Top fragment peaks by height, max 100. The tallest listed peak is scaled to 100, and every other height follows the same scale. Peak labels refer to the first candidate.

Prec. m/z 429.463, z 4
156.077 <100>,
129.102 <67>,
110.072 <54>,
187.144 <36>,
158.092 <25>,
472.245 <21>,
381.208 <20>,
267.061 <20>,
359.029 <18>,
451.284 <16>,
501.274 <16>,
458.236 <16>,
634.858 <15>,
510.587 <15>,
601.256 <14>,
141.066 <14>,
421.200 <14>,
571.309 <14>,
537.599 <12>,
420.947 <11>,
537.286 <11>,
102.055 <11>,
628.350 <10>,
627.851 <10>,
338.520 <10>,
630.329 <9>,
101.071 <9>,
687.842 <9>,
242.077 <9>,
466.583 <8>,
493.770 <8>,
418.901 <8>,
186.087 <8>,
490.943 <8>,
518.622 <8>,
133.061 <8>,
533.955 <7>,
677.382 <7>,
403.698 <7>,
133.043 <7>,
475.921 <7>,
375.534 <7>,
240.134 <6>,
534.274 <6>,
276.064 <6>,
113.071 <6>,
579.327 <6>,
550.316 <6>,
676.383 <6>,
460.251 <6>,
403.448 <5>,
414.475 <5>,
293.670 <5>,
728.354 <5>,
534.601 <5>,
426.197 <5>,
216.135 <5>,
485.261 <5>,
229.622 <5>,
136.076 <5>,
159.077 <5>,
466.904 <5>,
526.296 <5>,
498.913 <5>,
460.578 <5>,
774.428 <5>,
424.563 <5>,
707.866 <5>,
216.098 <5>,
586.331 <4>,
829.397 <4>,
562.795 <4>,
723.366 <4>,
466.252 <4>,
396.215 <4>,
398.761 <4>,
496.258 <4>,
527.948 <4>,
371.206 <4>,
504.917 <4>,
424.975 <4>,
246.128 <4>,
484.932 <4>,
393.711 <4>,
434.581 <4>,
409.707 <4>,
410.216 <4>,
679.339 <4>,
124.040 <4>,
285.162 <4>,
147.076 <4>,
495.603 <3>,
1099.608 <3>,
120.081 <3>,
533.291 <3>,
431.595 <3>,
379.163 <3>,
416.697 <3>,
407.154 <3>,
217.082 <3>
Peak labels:
* 156.077 = y1+
* 371.206 = y3+
* 458.236 = y4+
* 229.622 = y4++
* 586.331 = y5+
* 293.670 = y5++
* 393.711 = y7++
* 338.520 = y9+++
* 571.309 = y10++
* 381.208 = y10+++
* 627.851 = y11++
* 418.901 = y11+++
* 707.866 = y12++
* 472.245 = y12+++
* 510.587 = y13+++
* 534.274 = y14+++
* 186.087 = b2+
* 562.795 = y10-NH3++
* 158.092 = a2+
* 101.071 = Imm-Q
* 102.055 = Imm-E
* 110.072 = Imm-H
* 133.043 = Imm-C(cam)
* 628.350 = y11++ 13C
Peptide matches:
1) NADC[Carbamidomethyl]LQRAAEKSSKH	very strong, 99%
Calculated monoisotopic mass: 1713.8217 Da; Bond coverage: 11 of 14; Neutral mass: 1713.823 Da

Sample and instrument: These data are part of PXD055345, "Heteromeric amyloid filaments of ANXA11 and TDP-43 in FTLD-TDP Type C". The sample originates from Homo sapiens. Sample details: material: prefrontal cortex, sarkosyl-insoluble filament extract; clinical group: FTLD-TDP type C; extract: sarkosyl-insoluble, chymotrypsin digest; fraction: 2. The proteins were cleaved with chymotrypsin. Instrument and fragmentation method: Q Exactive Plus, HCD.